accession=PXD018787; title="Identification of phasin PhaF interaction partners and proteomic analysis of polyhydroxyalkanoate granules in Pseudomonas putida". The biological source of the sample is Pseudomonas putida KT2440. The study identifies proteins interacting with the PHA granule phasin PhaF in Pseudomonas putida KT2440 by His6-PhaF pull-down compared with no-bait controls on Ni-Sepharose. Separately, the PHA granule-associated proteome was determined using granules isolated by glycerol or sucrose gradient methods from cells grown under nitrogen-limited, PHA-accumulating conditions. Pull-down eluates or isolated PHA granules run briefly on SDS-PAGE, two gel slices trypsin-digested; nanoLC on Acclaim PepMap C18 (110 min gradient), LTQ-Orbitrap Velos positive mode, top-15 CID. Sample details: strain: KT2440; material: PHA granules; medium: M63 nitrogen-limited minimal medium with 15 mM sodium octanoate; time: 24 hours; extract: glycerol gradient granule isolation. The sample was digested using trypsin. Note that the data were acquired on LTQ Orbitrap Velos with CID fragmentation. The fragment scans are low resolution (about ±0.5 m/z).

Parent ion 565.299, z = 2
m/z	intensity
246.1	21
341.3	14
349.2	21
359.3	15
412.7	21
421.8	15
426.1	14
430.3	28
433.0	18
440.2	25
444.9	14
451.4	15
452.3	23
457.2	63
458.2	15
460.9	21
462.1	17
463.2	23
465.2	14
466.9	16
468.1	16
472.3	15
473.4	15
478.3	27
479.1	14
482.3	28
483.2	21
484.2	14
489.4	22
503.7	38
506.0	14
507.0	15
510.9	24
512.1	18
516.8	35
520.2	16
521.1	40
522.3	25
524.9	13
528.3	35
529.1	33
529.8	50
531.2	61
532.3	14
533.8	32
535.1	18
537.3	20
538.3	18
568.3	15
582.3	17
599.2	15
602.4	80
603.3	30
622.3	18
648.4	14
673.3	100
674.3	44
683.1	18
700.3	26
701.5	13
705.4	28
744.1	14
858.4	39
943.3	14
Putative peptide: GDVNAAATALAR (0.99)
Modified residues: none
Theoretical neutral mass: 1128.5887 Da
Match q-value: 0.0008
From protein: Lipoprotein (PP_0116, Q88RL3)
Protein positions: 92-103
Stretches of unproven order: G1-V3, N4-A5, A11-R12
Peaks accounted for:
246.1: y2
359.3: y3
430.3: y4
440.2: b5-NH3
457.2: b5
458.2: b5 isotope
528.3: b6
531.2: y5
532.3: y5 isotope
599.2: b7
602.4: y6
603.3: y6 isotope
673.3: y7
674.3: y7 isotope
700.3: b8
858.4: y9